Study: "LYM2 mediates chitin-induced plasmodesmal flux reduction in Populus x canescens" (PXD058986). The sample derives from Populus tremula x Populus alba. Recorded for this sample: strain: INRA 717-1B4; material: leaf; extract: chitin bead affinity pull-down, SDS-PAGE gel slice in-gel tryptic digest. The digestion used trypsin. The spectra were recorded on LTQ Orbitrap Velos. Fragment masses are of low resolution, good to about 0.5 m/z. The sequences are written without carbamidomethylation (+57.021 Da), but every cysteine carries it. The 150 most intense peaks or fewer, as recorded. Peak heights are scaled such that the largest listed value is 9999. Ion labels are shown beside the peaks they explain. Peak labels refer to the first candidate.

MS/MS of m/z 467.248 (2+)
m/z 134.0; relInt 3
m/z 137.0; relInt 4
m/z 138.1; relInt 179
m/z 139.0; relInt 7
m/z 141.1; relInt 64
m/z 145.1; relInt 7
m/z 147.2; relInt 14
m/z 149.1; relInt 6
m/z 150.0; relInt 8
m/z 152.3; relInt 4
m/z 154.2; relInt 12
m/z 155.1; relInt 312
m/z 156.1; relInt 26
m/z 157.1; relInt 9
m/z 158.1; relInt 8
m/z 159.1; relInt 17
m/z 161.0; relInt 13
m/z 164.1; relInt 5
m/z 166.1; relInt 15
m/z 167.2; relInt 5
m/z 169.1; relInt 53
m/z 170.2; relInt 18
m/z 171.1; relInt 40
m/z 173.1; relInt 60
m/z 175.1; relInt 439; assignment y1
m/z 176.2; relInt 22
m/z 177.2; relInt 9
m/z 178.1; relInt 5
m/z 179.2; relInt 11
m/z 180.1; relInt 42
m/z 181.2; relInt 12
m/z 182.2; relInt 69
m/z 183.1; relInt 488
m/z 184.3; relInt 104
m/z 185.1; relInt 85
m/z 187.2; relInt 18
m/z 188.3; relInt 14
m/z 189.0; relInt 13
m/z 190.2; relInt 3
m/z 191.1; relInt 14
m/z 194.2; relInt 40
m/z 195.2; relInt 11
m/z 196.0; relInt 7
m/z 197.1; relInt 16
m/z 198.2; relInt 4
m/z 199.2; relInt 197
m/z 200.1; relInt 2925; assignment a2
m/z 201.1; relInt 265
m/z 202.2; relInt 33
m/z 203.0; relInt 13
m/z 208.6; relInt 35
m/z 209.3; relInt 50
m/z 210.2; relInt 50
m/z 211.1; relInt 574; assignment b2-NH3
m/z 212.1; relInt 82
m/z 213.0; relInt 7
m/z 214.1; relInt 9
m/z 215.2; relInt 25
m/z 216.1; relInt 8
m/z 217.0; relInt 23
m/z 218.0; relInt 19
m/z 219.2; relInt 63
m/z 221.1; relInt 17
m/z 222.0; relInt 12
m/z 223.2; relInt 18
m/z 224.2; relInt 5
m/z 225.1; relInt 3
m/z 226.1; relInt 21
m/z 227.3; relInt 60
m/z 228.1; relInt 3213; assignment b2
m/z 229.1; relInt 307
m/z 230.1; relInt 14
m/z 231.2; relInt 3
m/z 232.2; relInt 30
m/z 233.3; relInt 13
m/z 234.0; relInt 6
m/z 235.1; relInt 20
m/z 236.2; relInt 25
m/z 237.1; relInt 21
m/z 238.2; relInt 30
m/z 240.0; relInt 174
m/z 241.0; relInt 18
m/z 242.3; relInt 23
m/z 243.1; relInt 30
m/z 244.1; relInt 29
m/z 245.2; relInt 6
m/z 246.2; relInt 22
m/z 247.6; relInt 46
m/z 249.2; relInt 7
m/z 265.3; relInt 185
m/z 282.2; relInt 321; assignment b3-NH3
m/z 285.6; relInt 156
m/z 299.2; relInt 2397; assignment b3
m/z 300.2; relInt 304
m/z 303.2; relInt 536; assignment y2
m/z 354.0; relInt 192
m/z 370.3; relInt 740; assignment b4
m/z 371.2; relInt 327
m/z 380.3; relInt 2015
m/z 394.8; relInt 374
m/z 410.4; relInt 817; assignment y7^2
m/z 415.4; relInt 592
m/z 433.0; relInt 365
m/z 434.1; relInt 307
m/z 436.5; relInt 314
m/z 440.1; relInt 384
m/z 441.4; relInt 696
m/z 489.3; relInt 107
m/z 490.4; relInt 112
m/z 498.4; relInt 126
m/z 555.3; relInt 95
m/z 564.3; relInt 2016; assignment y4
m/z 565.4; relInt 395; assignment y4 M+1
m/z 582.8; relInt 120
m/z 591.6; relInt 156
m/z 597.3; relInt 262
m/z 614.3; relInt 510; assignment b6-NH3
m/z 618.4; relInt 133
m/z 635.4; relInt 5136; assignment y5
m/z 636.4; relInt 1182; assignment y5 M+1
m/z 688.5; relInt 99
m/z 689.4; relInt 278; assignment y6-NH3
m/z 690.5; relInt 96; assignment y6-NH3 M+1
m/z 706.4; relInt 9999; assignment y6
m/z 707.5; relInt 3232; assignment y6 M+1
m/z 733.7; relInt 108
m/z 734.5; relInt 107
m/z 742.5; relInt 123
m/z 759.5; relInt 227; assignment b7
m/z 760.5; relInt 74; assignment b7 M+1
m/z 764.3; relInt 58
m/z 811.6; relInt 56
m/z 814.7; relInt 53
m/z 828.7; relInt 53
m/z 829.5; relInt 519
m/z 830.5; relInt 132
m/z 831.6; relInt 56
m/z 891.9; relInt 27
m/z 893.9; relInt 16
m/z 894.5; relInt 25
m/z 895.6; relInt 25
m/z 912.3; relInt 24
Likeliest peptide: NLAANFQR
How sure: 99%
Calculated mass: 932.4828 Da; Intensity explained: 74%